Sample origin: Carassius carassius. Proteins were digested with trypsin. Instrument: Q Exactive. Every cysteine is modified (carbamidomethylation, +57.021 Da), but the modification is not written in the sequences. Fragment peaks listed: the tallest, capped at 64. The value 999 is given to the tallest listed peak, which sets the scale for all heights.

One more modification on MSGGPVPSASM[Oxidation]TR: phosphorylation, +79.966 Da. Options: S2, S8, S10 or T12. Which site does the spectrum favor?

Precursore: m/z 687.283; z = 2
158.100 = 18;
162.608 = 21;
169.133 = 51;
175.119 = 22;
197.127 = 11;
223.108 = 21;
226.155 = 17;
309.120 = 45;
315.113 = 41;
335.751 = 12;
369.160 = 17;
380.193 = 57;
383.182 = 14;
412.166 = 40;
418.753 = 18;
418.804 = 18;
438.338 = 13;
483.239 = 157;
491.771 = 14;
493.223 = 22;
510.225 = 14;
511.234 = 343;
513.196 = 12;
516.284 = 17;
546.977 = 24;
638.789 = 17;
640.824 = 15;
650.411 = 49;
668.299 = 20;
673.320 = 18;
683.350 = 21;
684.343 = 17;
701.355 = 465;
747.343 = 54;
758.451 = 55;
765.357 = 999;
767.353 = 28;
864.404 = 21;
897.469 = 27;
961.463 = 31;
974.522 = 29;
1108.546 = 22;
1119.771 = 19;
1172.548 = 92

What is seen for y6 at 668.299, y7 at 765.357 and y9 at 961.463 fits S2 and does not fit S8. The signal assigned to y6 at 668.299, y7 at 765.357 and y9 at 961.463 is compatible with S2 and not with S10. Looking at y6 at 668.299, y7 at 765.357 and y9 at 961.463, the match is with S2, not with T12. The modification is assigned to S2: MS[Phospho]GGPVPSASM[Oxidation]TR.

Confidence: 99%
Peak identities:
mz,ion
169.13,internal PV-CO
175.12,y1
197.13,internal PV
315.11,b4-H3PO4
383.18,y7²⁺
412.17,b5-H3PO4
510.23,y4
511.23,b6-H3PO4
668.30,y6
701.36,y7-CH4SO
747.34,y7-H2O
765.36,y7
897.47,y9-CH4SO
961.46,y9